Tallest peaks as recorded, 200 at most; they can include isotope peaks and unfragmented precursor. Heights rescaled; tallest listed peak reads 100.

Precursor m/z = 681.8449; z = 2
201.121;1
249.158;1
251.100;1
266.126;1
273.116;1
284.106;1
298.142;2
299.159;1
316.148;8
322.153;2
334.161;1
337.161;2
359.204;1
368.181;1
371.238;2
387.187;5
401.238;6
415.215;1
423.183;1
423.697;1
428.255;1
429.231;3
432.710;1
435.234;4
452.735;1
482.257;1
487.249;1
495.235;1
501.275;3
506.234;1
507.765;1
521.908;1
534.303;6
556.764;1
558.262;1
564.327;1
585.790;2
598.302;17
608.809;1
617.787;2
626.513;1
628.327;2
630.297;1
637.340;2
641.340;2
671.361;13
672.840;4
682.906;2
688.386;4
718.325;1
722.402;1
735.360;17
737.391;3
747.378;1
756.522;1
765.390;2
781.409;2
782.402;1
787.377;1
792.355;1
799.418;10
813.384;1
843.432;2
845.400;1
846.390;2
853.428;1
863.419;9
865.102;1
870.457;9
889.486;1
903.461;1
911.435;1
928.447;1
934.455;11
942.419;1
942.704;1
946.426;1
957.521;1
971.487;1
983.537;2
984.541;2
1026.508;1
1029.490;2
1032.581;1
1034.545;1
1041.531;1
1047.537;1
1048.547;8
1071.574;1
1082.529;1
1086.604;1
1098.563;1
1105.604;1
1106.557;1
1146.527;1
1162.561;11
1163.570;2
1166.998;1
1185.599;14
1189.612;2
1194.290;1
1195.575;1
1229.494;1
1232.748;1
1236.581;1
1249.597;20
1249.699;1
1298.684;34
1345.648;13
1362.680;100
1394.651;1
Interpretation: ISDLAQHYLM(ox)R 99%
Error: -0.7 ppm
Backbone bonds with an ion: 9 of 10
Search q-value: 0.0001
From protein: T-complex protein 1 subunit gamma (Cct3, P80318)
Residues: 296-306
Peptide ends: one end was not made by the enzyme
Stretches of unproven order: M10-R11
Fragment assignments: 322.153 y2 | 435.234 y3 | 598.302 y4 | 735.360 y5 | 368.181 y5^2+ | 863.419 y6 | 934.455 y7 | 1047.537 y8 | 1162.561 y9 | 1249.597 y10 | 201.121 b2 | 316.148 b3 | 429.231 b4 | 628.327 b6 | 765.390 b7 | 928.447 b8 | 1041.531 b9 | 371.238 y3-CH4SO | 534.303 y4-CH4SO | 671.361 y5-CH4SO | 718.325 y5-NH3 | 799.418 y6-CH4SO | 846.390 y6-NH3 | 423.697 y6-NH3^2+ | 870.457 y7-CH4SO | 983.537 y8-CH4SO | 1098.563 y9-CH4SO | 1185.599 y10-CH4SO | 298.142 b3-H2O | 482.257 b5-H2O | 747.378 b7-H2O | 911.435 b8-NH3 | 585.790 b10-H2O^2+ | 401.238 a4 | 737.391 a7 | 672.840 parent-H2O^2+ | 1362.680 parent | 337.161 int AQH | 387.187 int SDLA | 984.541 y8-CH4SO 13C | 1163.570 y9 13C

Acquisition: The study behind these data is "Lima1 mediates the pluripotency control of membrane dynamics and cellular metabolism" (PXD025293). Sample origin: Mus musculus. Recorded for this sample: treatment: proximity-dependent biotinylation of Lima1 interactors; extract: anti-biotin antibody enrichment of biotinylated peptides. For digestion, trypsin was used. The mass spectrometer was timsTOF Pro. Processing: isotope clusters collapsed and converted to charge 1; other peaks left as measured.